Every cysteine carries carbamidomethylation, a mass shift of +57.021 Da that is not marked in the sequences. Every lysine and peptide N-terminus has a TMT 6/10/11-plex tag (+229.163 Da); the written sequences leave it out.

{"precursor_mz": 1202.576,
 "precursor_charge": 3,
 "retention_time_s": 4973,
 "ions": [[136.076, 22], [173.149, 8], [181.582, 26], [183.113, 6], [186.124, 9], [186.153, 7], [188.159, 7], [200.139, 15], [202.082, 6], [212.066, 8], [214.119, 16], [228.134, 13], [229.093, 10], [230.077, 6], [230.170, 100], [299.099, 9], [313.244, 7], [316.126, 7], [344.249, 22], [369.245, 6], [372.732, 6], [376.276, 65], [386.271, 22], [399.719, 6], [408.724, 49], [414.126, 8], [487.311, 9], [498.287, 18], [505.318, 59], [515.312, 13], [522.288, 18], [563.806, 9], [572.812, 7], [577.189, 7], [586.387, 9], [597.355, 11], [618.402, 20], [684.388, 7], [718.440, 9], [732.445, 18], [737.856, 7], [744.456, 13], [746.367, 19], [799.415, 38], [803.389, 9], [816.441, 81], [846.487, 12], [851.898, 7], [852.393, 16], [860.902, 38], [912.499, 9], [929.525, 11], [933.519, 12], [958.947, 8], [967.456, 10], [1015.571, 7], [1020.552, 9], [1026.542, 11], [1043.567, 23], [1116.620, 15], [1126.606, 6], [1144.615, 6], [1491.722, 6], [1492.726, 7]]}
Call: REVSDLNTYS[Phospho]DNDVNVNINNSSNNIEK
Certainty: 0.95
Theoretical neutral mass: 3604.7048 Da | Bond coverage: 13 of 26 | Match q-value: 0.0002 | Species: Plasmodium falciparum | Order not fixed by the main ion series: V3-D5, Y9-N20
Matched peaks: imm Y 136.08; VN-CO internal 186.12; LN-CO internal 200.14; NS internal 202.08; VN internal 214.12; LN internal 228.13; NN internal 229.09; DN internal 230.08; tag ion 230.17; NNS internal 316.13; y1+ 376.28; b1+ 386.27; b5-H2O++ 399.72; b5++ 408.72; y2-H2O+ 487.31; b2-NH3+ 498.29; y2+ 505.32; b2+ 515.31; b7++ 522.29; b8-H2O++ 563.81; b8++ 572.81; a3+ 586.39; b3-NH3+ 597.36; y3+ 618.40; b4-NH3+ 684.39; y4+ 732.45; b11-H3PO4++ 746.37; b5-NH3+ 799.42; b12-H3PO4++ 803.39; b5+ 816.44; y5+ 846.49; b13-H3PO4++ 860.90; b6-NH3+ 912.50; b6+ 929.53; y6+ 933.52; b15-H3PO4++ 967.46; a7+ 1015.57; y7+ 1020.55; b7-NH3+ 1026.54; b7+ 1043.57; a8+ 1116.62; b8-H2O+ 1126.61; b8+ 1144.62; b11-H3PO4+ 1491.72; b11-H3PO4+ 13C 1492.73

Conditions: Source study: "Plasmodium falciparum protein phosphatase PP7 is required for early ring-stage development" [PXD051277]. The sample was prepared from Plasmodium falciparum 3D7. Experimental condition: strain: 3D7 DiCre PP7-HA:loxP; material: schizonts (saponin-lysed parasite pellet); medium: RPMI 1640 with Albumax II in human erythrocytes; extract: SMOAC phosphopeptide enrichment, basic reversed-phase fractionation; tmt channels: vehicle (DMSO) vs rapamycin-induced PP7 disruption, 5 each; fraction: fraction 4. Peptides were produced with trypsin as the protease. Instrument: Orbitrap Eclipse (fragmentation by HCD).